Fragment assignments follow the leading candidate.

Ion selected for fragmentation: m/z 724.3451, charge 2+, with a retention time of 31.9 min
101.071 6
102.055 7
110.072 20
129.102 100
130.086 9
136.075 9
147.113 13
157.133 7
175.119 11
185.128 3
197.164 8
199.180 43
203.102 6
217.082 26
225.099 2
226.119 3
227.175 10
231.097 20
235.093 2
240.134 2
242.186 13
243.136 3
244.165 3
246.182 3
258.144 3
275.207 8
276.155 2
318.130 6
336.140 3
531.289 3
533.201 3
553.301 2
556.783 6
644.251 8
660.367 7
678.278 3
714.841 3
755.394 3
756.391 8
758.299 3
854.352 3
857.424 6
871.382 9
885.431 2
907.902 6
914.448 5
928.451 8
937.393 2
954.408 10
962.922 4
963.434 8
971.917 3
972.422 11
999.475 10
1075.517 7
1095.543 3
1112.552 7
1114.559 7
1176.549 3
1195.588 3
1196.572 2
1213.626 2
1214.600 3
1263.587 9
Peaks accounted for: y2 = 235.093; y3 = 336.140; b2 = 242.186; b8 = 885.431; b9 = 999.475; b10 = 1112.552; b10²⁺ = 556.783; y2-H2O = 217.082; y3-H2O = 318.130; b11-H2O = 1195.588; b11-NH3 = 1196.572; immonium Q = 101.071; immonium E = 102.055
Sequence: KIPSTDQDNLTES
Match confidence: good, 90%
Mods: none
Molecular formula: C59H98N16O26
Error: -5.6 ppm
Matched intensity: 18%
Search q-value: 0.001
Measured neutral mass: 1446.676 Da
Stretches of unproven order: K1-I2, P3-D8, E12-S13

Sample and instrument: The sample comes from Nasonia vitripennis. The peptides result from digestion with trypsin. Acquisition was done on Q Exactive HF.